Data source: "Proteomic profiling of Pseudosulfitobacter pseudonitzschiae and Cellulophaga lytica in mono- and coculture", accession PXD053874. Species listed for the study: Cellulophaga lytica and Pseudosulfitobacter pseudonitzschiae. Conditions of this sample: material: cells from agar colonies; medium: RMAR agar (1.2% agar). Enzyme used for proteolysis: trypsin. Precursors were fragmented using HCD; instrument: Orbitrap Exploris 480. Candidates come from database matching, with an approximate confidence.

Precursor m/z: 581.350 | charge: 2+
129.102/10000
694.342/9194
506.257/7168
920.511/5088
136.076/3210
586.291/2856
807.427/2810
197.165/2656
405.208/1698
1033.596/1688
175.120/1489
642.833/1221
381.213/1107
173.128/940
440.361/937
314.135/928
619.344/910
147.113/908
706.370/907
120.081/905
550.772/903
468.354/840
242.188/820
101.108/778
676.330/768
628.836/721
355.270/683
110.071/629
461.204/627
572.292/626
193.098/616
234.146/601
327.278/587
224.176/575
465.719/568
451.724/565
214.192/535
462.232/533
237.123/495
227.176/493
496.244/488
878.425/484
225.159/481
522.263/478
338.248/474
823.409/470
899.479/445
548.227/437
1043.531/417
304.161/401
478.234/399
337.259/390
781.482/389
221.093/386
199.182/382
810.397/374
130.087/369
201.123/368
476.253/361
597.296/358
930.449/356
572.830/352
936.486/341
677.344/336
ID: KILLPTDFSK
P(correct): 0.99
Modifications: none
Formula: C55H92N12O15
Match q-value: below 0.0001
Species: Cellulophaga lytica
Peak annotations:
129.102,y1-H2O
694.342,y6
920.511,y8
807.427,y7
1033.596,y9
381.213,y3
440.361,a4
314.135,PTD internal
147.113,y1
120.081,immonium F
468.354,b4
242.188,b2
101.108,a1
676.330,y6-H2O
355.270,b3
461.204,PTDF internal
234.146,y2
327.278,a3
224.176,b2-H2O
214.192,a2
496.244,y4
225.159,b2-NH3
338.248,b3-NH3
478.234,y4-H2O
337.259,b3-H2O
781.482,b7
130.087,y1-NH3
572.830,p-NH3++
Probable second peptide in the scan: GYKELDSHIGAIYGDSITTER/4 at m/z 582.04, with y1 175.120, b2 221.093, y2 304.161, y3 405.208, y4 506.257, y5 619.344, y6 706.370, y8 878.425